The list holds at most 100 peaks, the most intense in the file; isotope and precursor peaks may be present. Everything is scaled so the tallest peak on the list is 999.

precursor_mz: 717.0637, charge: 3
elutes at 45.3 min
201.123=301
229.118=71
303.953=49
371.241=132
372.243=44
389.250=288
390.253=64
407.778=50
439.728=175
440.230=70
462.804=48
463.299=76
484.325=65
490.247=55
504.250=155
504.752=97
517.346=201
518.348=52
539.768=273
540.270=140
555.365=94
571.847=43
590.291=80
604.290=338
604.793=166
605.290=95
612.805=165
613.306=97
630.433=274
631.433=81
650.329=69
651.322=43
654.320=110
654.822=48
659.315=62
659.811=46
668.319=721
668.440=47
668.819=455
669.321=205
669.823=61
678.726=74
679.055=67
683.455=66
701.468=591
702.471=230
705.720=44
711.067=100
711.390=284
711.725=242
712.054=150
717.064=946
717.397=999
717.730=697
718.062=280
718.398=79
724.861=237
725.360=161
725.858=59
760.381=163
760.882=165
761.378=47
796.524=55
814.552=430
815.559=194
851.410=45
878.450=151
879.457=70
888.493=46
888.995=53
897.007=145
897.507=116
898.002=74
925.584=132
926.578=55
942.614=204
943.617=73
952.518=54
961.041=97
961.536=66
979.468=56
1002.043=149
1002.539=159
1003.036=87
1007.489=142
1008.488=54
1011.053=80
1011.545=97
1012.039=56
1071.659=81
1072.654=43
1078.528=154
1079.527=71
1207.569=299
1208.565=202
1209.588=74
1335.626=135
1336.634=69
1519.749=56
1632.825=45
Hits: no reliable match
Measured neutral mass: 2148.169 Da

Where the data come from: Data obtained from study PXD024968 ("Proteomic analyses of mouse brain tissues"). Taxon: Mus musculus. The protease here was trypsin. Note that the data were acquired on Q Exactive HF with HCD fragmentation.